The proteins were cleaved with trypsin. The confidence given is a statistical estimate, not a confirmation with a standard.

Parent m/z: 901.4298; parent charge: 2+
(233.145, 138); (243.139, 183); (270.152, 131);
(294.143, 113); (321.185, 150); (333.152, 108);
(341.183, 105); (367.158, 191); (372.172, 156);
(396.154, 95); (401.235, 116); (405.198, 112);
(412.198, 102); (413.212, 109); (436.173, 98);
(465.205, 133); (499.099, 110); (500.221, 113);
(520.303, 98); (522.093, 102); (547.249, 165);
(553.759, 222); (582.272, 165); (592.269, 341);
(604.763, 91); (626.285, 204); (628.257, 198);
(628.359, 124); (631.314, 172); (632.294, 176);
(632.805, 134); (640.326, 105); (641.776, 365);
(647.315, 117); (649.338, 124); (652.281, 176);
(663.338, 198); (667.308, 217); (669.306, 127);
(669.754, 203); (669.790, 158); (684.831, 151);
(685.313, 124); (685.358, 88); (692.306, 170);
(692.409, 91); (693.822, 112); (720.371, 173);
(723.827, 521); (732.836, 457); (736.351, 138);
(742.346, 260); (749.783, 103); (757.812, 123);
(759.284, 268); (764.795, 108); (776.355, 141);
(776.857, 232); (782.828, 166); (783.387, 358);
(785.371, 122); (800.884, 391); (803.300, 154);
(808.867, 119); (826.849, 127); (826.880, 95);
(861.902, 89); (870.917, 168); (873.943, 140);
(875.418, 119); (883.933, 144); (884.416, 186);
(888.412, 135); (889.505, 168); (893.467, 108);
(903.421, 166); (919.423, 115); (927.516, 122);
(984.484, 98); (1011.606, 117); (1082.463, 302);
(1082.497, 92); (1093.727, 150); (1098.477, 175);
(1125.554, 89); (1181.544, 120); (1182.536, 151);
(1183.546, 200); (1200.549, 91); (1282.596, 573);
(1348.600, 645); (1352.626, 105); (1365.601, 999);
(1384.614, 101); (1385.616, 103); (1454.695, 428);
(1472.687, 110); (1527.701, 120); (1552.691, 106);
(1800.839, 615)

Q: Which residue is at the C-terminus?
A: The residue is leucine or isoleucine (L/I).

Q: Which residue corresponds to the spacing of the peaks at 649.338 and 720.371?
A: That is a gap of 71.033, so it matches alanine (A) (residue mass 71.037).

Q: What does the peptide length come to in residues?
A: It has 16 residues.

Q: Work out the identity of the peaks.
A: 233.15 y2, 520.30 y5, 649.34 y6, 720.37 y7, 800.88 y14^2+, 628.26 b6, 919.42 b8, 1082.46 b9, 641.78 b11^2+, 692.31 b12^2+, 785.37 b14^2+, 401.24 y4-H2O, 1365.60 b12-H2O, 732.84 b13-H2O^2+, 1552.69 b14-NH3, 776.36 b14-H2O^2+, 776.86 b14-NH3^2+, 826.88 b15-H2O^2+

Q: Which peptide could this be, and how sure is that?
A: NSPEAEKYYAETVSTL
Estimated probability: 99%

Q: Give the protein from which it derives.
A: 16 kDa subunit of oxygen evolving system of photosystem II (LOC104238927, A0A1U7XQ53, Nicotiana sylvestris), residues 205 to 220 (other genes whose proteins hold it: 3).

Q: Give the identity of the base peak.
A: m/z 1365.601 = b12-H2O; the first 12 residues (NSPEAEKYYAET), charge 1+ after loss of water.

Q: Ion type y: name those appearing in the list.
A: y2, y5, y6, y7 and y14.

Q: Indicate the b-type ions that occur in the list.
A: b6, b8, b9, b11, b12 and b14.